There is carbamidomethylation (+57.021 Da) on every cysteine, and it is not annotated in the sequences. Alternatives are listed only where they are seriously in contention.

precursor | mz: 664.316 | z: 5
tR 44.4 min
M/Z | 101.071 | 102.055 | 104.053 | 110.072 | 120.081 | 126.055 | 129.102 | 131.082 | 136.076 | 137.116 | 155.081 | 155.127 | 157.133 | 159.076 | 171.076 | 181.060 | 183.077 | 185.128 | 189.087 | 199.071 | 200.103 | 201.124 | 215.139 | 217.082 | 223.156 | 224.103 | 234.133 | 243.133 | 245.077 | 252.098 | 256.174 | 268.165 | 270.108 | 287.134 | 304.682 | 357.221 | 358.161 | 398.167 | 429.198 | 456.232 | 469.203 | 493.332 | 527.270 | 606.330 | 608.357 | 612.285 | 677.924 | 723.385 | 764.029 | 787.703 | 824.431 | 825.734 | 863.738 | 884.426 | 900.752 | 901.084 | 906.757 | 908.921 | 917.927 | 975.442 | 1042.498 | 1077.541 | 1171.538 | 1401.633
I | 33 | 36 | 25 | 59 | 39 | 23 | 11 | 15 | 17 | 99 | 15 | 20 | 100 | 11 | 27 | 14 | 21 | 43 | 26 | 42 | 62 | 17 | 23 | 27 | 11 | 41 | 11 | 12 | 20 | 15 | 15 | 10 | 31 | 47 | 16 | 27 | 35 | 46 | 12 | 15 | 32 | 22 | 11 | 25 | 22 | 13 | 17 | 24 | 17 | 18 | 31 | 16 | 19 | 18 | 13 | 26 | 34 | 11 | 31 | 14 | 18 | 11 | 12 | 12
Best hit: ESAQAIEDLAGFK[+8.0142]DPAAGHTEESMTDDK[+8.0142]TTK[+8.0142] - 0.99
Matched intensity: 78%
Protein: Proliferation marker protein Ki-67 (MKI67, P46013)
Residues: 2792-2822
Protein's organism: Homo sapiens
Neutral mass: 3316.544 Da
Stretches of unproven order: E1-S2, A3-I6, D8-L9, G11-K13, P15-H19, T20-E21, S23-M24
Fragment annotation: 155.127 -> y1 | 256.174 -> y2 | 357.221 -> y3 | 493.332 -> y4 | 608.357 -> y5 | 304.682 -> y5 2+ | 723.385 -> y6 | 824.431 -> y7 | 1042.498 -> y9 | 1171.538 -> y10 | 1401.633 -> y12 | 917.927 -> y17 2+ | 612.285 -> y17 3+ | 975.442 -> y18 2+ | 764.029 -> y21 3+ | 787.703 -> y22 3+ | 863.738 -> y24 3+ | 906.757 -> y25 3+ | 217.082 -> b2 | 137.116 -> y1-H2O | 908.921 -> y17-H2O 2+ | 199.071 -> b2-H2O | 270.108 -> b3-H2O | 398.167 -> b4-H2O | 469.203 -> b5-H2O | 102.055 -> a1 | 189.087 -> a2 | 131.082 -> internal SA-CO | 157.133 -> internal AI-CO | 159.076 -> internal SA | 185.128 -> internal AI | 200.103 -> internal AQ | 215.139 -> internal IE-CO | 243.133 -> internal IE | 245.077 -> internal ED | 287.134 -> internal SAQ | 358.161 -> internal IED | 429.198 -> internal AIED | 456.232 -> internal GFK[+8.0142]D | 101.071 -> imm. Q | 104.053 -> imm. M | 110.072 -> imm. H | 120.081 -> imm. F

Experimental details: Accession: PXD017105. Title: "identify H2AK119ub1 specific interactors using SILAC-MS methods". Source species: Homo sapiens. The study seeks nuclear proteins that bind specifically to nucleosomes carrying H2A lysine 119 monoubiquitination. Immobilised unmodified H2A or H2AK119ub1 mononucleosomes were incubated with SILAC light or heavy 293T nuclear extracts, and the pull-downs were combined and analysed in forward and label-swapped reverse experiments, each in duplicate. Conditions of this sample: strain: HEK293T; material: nuclear extract pull-down; extract: mononucleosome pull-down, in-gel digest; bait: H2AK119ub1 mononucleosome and unmodified H2A mononucleosome mixed. The sample was digested using trypsin. Instrument = Q Exactive; fragmentation = HCD.